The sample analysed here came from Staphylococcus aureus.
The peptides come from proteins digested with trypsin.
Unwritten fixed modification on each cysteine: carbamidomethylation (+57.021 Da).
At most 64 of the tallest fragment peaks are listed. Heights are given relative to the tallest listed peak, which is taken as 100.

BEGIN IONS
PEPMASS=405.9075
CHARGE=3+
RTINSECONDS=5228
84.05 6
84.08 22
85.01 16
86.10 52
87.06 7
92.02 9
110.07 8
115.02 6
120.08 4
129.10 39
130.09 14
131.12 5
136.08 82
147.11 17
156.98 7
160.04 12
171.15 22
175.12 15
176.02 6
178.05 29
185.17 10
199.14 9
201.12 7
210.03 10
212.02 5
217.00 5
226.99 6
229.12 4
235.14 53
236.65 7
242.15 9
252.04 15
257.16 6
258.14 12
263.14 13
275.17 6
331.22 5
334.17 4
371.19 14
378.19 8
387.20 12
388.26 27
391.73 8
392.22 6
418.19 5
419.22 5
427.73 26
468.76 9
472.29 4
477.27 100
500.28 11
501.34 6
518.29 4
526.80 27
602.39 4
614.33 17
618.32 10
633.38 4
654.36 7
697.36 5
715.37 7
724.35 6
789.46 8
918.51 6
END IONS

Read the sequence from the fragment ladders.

Precursor m/z 405.9075 at 3+ works out to 1214.701 Da neutral mass.

y series, read from the C-terminus, beginning at water plus a proton (19.018):
y1 147.11: +128.09 = K
y2 275.17: +128.06 = Q
y3 388.26: +113.09 = L/I
y4 501.34: +113.08 = L/I
y5 602.39: +101.05 = T
Delta (MH+ - last y): 613.32 = a stretch that the mass alone does not identify

Start at 1.007 (a proton) and follow the b series from the N-terminus:
b 387.20: +386.19 = a stretch that the mass alone does not identify
b 500.28: +113.08 = L/I
b 614.33: +114.05 = N
b 715.37: +101.04 = T

These steps get as far as [gap 386.19]LNTLLQK, leaving the gaps open. L stands for leucine or isoleucine, which have the same mass.

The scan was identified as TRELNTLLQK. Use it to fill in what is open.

TRE weighs 386.191, for the gap of 386.19.
Peptide mass: 1214.698 Da (calculated).

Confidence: 0.99
What each peak is: 84.05 imm E-H2O; 84.08 imm K-NH3; 86.10 imm L/I; 87.06 imm N; 129.10 y1-H2O; 130.09 y1-NH3; 147.11 y1; 257.16 y2-H2O; 258.14 y2-NH3; 275.17 y2; 387.20 b3; 388.26 y3; 472.29 a4; 500.28 b4; 501.34 y4; 602.39 y5; 614.33 b5; 697.36 b6-H2O; 715.37 b6